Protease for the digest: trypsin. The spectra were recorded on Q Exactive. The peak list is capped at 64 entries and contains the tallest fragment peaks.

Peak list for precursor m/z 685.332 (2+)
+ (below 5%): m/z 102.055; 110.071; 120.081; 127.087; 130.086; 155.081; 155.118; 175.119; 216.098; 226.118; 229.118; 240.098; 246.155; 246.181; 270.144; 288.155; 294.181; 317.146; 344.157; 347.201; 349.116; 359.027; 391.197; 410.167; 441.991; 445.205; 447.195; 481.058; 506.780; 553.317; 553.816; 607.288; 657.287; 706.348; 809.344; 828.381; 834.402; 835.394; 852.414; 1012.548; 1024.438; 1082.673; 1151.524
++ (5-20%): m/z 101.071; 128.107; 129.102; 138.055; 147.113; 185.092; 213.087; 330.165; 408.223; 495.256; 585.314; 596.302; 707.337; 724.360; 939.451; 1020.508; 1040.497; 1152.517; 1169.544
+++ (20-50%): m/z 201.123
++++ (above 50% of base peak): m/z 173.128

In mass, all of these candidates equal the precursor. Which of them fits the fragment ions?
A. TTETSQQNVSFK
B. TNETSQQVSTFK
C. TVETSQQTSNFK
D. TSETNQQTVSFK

Which one? C, TVETSQQTSNFK. Count the b and y ions that match: 2 for A, 3 for B, 12 for C and 2 for D.

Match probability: 99%
Assigned peaks: 147.113 y1, 294.181 y2, 408.223 y3, 495.256 y4, 596.302 y5, 724.360 y6, 852.414 y7, 939.451 y8, 1040.497 y9, 1169.544 y10, 201.123 b2, 330.165 b3, 129.102 y1-H2O, 130.086 y1-NH3, 391.197 y3-NH3, 706.348 y6-H2O, 707.337 y6-NH3, 834.402 y7-H2O, 835.394 y7-NH3, 1151.524 y10-H2O, 1152.517 y10-NH3, 173.128 a2, 216.098 internal SQ, 229.118 internal VE, 317.146 internal TSQ, 344.157 internal SQQ, 445.205 internal TSQQ, 101.071 Q immonium, 102.055 E immonium, 120.081 F immonium